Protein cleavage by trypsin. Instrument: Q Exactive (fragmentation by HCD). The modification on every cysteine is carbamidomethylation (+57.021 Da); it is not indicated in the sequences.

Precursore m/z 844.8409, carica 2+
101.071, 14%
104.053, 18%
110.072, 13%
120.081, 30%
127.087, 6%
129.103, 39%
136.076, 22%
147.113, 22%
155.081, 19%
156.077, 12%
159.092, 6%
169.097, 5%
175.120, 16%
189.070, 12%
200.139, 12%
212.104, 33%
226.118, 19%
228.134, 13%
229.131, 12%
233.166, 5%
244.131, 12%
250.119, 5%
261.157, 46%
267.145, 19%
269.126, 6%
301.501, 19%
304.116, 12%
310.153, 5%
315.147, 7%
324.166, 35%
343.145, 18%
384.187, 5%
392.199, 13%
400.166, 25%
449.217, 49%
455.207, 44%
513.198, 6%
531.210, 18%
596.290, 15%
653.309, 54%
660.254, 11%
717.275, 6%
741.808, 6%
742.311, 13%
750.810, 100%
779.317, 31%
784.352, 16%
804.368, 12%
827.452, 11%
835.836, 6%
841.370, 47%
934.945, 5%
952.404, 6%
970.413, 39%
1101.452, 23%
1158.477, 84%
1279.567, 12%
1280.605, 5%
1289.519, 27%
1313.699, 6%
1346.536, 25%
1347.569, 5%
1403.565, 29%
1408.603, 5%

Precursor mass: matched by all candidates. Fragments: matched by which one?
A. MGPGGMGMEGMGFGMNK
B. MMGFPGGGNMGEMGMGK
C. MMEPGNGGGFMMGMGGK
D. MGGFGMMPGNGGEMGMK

MGPGGMGMEGMGFGMNK (A).

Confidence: near certain, 99%
Peaks accounted for: 104.053 (immonium M) | 120.081 (immonium F) | 127.087 (internal GP-CO) | 129.103 (y1-H2O) | 147.113 (y1) | 155.081 (internal GP) | 189.070 (b2) | 212.104 (internal GPG) | 244.131 (y2-NH3) | 261.157 (y2) | 269.126 (internal GPGG) | 315.147 (a4) | 343.145 (b4) | 392.199 (y3) | 400.166 (b5) | 449.217 (y4) | 513.198 (b6-H2O) | 531.210 (b6) | 596.290 (y5) | 653.309 (y6) | 741.808 (y15-H2O^2) | 750.810 (y15^2) | 779.317 (y16^2) | 784.352 (y7) | 835.836 (precursor-H2O^2) | 841.370 (y8) | 952.404 (y9-H2O) | 970.413 (y9) | 1101.452 (y10) | 1158.477 (y11) | 1289.519 (y12) | 1346.536 (y13) | 1403.565 (y14)